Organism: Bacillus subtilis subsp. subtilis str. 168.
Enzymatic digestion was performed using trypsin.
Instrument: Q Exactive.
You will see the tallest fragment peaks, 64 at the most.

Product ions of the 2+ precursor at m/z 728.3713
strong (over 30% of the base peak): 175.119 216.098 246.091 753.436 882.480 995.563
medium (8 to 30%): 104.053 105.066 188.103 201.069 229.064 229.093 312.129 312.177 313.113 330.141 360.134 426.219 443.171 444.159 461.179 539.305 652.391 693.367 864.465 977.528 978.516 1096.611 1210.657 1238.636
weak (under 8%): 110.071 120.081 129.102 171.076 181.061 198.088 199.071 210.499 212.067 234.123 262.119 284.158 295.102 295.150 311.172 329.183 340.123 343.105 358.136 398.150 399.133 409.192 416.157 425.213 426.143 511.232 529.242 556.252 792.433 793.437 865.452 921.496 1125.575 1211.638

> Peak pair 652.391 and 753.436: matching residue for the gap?
The spacing of 101.045 matches threonine (T), whose residue mass is 101.048.

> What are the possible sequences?
MNNTIETILNHR
Certainty: very high, 99%
Other possibilities: n/a

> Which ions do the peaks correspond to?
- 175.119: y_1
- 312.177: y_2
- 426.219: y_3
- 539.305: y_4
- 652.391: y_5
- 753.436: y_6
- 882.480: y_7
- 995.563: y_8
- 1096.611: y_9
- 1210.657: y_10
- 246.091: b_2
- 360.134: b_3
- 461.179: b_4
- 295.150: y_2-NH3
- 409.192: y_3-NH3
- 864.465: y_7-H2O
- 865.452: y_7-NH3
- 229.064: b_2-NH3
- 343.105: b_3-NH3
- 443.171: b_4-H2O
- 444.159: b_4-NH3
- 556.252: b_5-H2O
- 188.103: NT-CO internal
- 198.088: NT-H2O internal
- 216.098: NT internal
- 229.093: NN internal
- 311.172: NTI-H2O internal
- 312.129: NNT-H2O internal
- 329.183: NTI internal
- 330.141: NNT internal
- 104.053: immonium M
- 110.071: immonium H

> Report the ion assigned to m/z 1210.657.
m/z 1210.657 represents y_10, namely the last 10 residues (NTIETILNHR), charge 1+.